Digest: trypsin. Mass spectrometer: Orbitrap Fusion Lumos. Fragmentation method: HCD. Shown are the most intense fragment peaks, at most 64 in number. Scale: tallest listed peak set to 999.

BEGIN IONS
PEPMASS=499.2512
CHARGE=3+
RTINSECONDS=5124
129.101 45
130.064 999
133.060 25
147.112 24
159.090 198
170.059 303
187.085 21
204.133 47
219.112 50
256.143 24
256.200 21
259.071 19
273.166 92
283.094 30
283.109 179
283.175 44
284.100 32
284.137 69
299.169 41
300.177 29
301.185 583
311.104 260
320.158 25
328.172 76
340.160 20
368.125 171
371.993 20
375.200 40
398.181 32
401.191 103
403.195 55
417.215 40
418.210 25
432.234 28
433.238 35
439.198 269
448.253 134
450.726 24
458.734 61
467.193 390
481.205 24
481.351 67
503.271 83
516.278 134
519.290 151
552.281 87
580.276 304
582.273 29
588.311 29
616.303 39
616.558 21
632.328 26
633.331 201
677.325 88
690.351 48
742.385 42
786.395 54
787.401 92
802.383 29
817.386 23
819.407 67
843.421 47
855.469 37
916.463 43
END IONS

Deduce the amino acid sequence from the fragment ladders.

Charge 3+ and m/z 499.2512 put the neutral mass of the precursor at 1494.732 Da.

Stepping through the y ions from the C-terminus, beginning from water plus a proton (19.018):
y1 147.112: +128.094 = K
y2 204.133: +57.021 = G
y3 301.185: +97.052 = P
y4 448.253: +147.068 = F
y5 519.290: +71.037 = A
y6 633.331: +114.041 = N
y7 819.407: +186.076 = W
y8 916.463: +97.056 = P
Going from the last y ion to the whole peptide (MH+): 579.28 = a gap (residues unknown)

b series, read from the N-terminus, starting from a proton (1.007):
b2 311.104: +310.097 = possibly M(+15.99) + Y
b3 368.125: +57.021 = G
b4 467.193: +99.068 = V
b5 580.276: +113.083 = L/I
b6 677.325: +97.049 = P

That gives (310.097 Da)GVLPWNAFPGK; these steps do not settle the rest. L = Leu or Ile.

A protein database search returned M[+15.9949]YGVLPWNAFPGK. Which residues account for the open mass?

310.097 = M[+15.9949]Y (calculated 310.099)
Whole peptide: calculated 1494.733 Da, measured 1494.732.

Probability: 99%
Ions assigned:
* 301.185 = y3
* 467.193 = b4
* 580.276 = b5
* 439.198 = a4
* 311.104 = b2
* 633.331 = y6
* 159.090 = imm W
* 283.109 = a2
* 368.125 = b3
* 519.290 = y5
* 516.278 = b5-CH4SO
* 448.253 = y4
* 677.325 = b6
* 552.281 = a5
* 284.137 = internal PW
* 819.407 = y7
* 458.734 = y8++
* 403.195 = b4-CH4SO
* 219.112 = internal AF
* 204.133 = y2
* 129.101 = y1-H2O
* 283.175 = y3-H2O
* 916.463 = y8
* 616.303 = y6-NH3
* 433.238 = internal YGVL
* 398.181 = internal PWN
* 802.383 = y7-NH3
* 320.158 = internal YGV
* 147.112 = y1
* 256.143 = internal PW-CO